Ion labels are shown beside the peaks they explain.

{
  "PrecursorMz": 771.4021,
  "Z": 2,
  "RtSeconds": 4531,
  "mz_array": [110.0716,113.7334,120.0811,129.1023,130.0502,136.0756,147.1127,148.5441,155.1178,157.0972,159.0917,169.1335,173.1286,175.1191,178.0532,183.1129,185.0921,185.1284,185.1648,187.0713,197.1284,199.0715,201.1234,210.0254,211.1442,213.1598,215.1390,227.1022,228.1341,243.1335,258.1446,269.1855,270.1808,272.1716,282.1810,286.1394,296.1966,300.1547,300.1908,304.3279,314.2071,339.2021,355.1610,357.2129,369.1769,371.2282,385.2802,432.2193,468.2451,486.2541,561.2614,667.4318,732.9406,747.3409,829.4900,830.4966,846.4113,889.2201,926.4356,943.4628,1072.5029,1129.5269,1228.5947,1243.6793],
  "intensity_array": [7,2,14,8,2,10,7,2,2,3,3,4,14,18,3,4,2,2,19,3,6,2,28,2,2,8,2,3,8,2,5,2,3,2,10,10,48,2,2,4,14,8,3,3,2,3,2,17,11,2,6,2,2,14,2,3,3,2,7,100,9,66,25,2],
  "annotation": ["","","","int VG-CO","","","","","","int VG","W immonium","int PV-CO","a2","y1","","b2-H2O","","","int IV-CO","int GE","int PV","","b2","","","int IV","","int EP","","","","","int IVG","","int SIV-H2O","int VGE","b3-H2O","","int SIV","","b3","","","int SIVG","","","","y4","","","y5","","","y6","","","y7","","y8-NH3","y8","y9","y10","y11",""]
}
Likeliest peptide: LSIVGEPVWEGAER - 0.99
PTMs: none; Monoisotopic mass: 1540.7886 Da; Precursor mass error: +0.7 ppm; Matched intensity: 78%; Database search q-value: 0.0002; Stretches of unproven order: L1-S2, G11-E13

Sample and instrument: Proteins were cut into peptides with trypsin. Acquisition instrument: Q Exactive.